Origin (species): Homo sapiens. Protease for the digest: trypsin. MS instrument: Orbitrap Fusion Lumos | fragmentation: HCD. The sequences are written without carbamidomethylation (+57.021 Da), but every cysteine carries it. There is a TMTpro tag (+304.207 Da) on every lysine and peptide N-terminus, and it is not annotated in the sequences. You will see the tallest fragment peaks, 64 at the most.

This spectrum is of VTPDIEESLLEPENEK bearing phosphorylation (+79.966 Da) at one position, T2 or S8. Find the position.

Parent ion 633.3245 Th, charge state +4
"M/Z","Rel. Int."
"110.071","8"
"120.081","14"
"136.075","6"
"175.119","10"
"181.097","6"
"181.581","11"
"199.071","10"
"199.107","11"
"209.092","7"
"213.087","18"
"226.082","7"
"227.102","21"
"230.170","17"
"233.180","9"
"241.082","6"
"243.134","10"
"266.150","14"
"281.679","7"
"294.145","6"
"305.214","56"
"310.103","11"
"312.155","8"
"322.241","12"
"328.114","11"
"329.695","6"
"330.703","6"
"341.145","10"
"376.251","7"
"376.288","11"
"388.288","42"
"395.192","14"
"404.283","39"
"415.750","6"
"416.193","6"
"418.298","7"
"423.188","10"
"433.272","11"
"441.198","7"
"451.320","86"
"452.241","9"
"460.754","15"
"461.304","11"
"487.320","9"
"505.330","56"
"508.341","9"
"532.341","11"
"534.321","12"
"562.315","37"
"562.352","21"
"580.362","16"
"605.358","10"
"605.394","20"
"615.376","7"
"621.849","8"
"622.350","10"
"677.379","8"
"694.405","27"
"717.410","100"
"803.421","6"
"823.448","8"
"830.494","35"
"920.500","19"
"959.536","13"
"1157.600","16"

The site is S8: VTPDIEES[Phospho]LLEPENEK. When tested against b2 at 505.330, b4 at 717.410 and b5 at 830.494, the placement at S8 holds and the placement at T2 does not.

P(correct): 0.99
Annotated peaks:
- y1, 451.320
- y2, 580.362
- y3, 694.405
- y4, 823.448
- y5, 920.500
- y5²⁺, 460.754
- b1, 404.283
- b2, 505.330
- b4, 717.410
- b5, 830.494
- b6, 959.536
- y2-H2O, 562.352
- y2-H2O²⁺, 281.679
- y3-NH3, 677.379
- y5-NH3²⁺, 452.241
- b2-H2O, 487.320
- b8-H3PO4, 1157.600
- a1, 376.288
- internal TP-H2O, 181.097
- internal TP, 199.107
- internal EP-H2O, 209.092
- internal PD, 213.087
- internal EP, 227.102
- internal IE, 243.134
- internal PEN, 341.145
- intact tag, 305.214